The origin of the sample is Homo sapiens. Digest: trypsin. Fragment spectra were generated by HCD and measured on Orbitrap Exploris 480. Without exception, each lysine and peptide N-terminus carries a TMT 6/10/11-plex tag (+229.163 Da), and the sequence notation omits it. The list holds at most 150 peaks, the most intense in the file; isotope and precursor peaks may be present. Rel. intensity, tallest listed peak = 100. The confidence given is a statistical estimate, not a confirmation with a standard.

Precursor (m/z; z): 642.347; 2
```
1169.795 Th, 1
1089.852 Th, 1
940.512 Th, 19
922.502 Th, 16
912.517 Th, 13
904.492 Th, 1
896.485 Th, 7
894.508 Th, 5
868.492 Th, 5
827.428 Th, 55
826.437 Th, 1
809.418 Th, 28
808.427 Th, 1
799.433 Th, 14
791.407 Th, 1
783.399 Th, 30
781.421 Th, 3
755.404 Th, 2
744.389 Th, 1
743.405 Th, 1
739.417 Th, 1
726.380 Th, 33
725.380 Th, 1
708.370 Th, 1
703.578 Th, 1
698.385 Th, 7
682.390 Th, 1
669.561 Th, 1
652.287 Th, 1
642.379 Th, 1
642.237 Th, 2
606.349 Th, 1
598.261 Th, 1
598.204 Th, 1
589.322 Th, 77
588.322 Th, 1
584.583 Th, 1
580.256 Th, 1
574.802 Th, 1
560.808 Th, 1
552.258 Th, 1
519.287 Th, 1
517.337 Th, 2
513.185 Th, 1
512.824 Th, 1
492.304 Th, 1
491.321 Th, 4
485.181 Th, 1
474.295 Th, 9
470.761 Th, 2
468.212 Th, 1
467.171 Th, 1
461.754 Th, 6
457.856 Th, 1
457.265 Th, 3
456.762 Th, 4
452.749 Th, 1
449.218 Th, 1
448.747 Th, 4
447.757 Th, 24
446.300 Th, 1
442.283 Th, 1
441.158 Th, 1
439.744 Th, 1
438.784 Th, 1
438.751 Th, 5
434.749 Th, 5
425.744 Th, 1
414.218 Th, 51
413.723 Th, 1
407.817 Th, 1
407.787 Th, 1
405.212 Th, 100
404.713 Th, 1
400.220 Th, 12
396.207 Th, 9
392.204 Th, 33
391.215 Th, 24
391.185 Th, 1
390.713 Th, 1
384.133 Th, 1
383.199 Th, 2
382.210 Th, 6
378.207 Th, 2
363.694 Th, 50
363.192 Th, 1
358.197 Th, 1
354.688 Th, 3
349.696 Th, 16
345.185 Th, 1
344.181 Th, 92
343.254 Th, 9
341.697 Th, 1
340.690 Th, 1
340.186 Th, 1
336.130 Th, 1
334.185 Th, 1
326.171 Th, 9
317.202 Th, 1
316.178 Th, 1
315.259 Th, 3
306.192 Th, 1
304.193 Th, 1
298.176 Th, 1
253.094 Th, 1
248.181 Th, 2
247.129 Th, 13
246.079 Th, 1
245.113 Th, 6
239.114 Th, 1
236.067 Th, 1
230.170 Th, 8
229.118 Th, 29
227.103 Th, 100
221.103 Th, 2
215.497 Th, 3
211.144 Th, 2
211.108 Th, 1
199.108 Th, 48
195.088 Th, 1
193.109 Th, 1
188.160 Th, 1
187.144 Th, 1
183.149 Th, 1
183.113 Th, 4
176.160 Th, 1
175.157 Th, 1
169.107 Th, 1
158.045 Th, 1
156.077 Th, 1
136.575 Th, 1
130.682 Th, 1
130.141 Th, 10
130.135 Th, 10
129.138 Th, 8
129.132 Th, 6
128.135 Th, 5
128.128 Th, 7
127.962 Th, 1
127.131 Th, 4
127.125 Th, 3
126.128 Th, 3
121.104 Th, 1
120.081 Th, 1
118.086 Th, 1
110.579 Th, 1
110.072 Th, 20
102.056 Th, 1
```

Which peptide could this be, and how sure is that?
LMDHTIPEV
Probability correct: 99%

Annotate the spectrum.
405.212 = b5-H2O 2+; 227.103 = internal-PE; 344.181 = y3; 589.322 = b3; 827.428 = b5; 414.218 = b5 2+; 363.694 = b4 2+; 199.108 = internal-PE-CO; 726.380 = b4; 229.118 = y2-H2O; 809.418 = b5-H2O; 110.072 = Imm-H; 940.512 = b6; 922.502 = b6-H2O; 799.433 = a5; 912.517 = a6; 247.129 = y2; 130.141 = tag reporter; 130.135 = tag reporter; 474.295 = b2; 343.254 = b1; 326.171 = y3-H2O; 230.170 = intact tag; 129.138 = tag reporter; 128.128 = tag reporter; 698.385 = a4; 129.132 = tag reporter; 461.754 = b6-H2O 2+; 128.135 = tag reporter; 127.131 = tag reporter; 126.128 = tag reporter; 127.125 = tag reporter; 354.688 = b4-H2O 2+; 315.259 = a1; 221.103 = internal-HT-H2O; 470.761 = b6 2+; 211.144 = internal-IP; 239.114 = internal-HT; 446.300 = a2; 519.287 = b7 2+; 118.086 = y1; 485.181 = internal-MDHT; 183.149 = internal-IP-CO; 340.186 = internal-IPE; 708.370 = b4-H2O; 102.056 = Imm-E; 253.094 = internal-DH; 384.133 = internal-MDH; 345.185 = y3 13C; 574.802 = b8-H2O 2+

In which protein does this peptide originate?
Syntenin-1 (SDCBP, O00560), residues 290 to 298.

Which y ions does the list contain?
y1, y2 and y3.